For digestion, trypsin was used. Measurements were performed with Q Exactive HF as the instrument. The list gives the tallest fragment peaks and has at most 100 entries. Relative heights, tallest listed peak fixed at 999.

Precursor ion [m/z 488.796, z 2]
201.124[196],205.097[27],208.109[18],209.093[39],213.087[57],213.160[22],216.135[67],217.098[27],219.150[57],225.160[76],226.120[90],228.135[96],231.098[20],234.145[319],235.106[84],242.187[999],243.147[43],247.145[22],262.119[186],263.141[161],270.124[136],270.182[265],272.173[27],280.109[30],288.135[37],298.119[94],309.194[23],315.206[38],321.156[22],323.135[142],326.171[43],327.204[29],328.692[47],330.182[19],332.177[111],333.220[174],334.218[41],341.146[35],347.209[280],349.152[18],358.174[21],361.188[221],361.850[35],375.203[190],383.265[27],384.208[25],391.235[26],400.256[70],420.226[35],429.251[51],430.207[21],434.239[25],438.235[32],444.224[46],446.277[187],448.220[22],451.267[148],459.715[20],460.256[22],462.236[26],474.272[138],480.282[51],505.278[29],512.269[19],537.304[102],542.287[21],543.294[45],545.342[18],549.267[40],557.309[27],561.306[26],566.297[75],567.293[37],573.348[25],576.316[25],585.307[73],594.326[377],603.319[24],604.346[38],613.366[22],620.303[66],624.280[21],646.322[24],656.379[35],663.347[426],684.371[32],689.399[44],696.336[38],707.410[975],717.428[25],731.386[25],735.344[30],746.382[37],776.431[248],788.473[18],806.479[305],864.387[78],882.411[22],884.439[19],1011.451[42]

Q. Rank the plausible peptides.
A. (+57.02)-IVLGGFVSK (confidence 85%); or another sequence or form (confidence 15%)

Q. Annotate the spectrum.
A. 205.10 [internal GF], 213.16 [internal VL], 216.14 [y_2-H2O], 219.15 [internal FV-CO], 228.14 [internal LGG], 234.15 [y_2], 242.19 [a_2], 247.15 [internal FV], 262.12 [internal GGF], 270.18 [b_2], 315.21 [y_3-H2O], 327.20 [internal VLGG], 361.19 [internal GGFV], 375.20 [internal LGGF], 383.27 [b_3], 480.28 [y_4], 537.30 [y_5], 576.32 [y_6-H2O], 594.33 [y_6], 689.40 [y_7-H2O], 707.41 [y_7], 788.47 [y_8-H2O], 806.48 [y_8]

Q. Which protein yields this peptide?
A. Basic juvenile hormone-suppressible protein 1 (LOC113509921, A0A6J1WF64), residues 379 to 387.

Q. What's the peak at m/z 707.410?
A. That peak, m/z 707.410, is y_7: the last 7 residues (LGGFVSK), charge 1+.

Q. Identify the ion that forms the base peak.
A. At m/z 242.187 the ion is a_2, which denotes the first 2 residues (IV), charge 1+, minus CO.